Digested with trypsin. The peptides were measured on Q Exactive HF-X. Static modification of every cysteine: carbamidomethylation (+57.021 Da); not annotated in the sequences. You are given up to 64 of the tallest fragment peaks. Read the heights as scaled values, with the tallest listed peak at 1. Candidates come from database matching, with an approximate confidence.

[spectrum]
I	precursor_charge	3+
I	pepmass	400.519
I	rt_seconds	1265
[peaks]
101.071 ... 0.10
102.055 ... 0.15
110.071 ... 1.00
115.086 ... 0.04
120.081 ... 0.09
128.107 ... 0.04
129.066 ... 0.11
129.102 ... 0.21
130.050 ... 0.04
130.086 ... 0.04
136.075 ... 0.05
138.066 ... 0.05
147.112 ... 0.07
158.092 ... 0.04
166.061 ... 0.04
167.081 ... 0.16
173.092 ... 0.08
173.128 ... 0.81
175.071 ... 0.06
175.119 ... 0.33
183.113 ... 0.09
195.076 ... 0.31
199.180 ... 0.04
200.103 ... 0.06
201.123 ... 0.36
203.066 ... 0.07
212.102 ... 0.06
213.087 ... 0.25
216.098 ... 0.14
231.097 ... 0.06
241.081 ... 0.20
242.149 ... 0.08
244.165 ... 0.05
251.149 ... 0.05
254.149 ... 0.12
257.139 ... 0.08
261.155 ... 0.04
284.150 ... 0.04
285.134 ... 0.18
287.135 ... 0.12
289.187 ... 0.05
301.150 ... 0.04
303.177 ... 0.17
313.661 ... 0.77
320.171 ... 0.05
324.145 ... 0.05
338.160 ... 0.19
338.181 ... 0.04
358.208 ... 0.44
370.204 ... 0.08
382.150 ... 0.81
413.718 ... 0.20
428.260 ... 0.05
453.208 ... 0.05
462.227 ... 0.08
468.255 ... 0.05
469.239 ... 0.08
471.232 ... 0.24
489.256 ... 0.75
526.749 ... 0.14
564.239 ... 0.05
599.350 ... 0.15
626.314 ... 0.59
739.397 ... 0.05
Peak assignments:
175.119  y1
303.177  y2
489.256  y3
626.314  y4
313.661  y4^2
739.397  y5
370.204  y5^2
413.718  y6^2
471.232  y7^2
158.092  y1-NH3
462.227  y7-H2O^2
526.749  y8-H2O^2
241.081  b2-H2O
102.055  a1
231.097  a2
173.128  internal SI-CO
175.071  internal DS-CO
183.113  internal SI-H2O
201.123  internal SI
203.066  internal DS
251.149  internal IH
320.171  internal SIH-H2O
324.145  internal HW
338.181  internal SIH
453.208  internal DSIH
101.071  immonium Q
110.071  immonium H
Top hit: EEDSIHWQR 0.99
Molecular formula: C51H74N16O18
Theoretical neutral mass: 1198.5367 Da
Explained intensity: 59%
Cleavages seen: 7 of 8
Observed mass: 1198.535 Da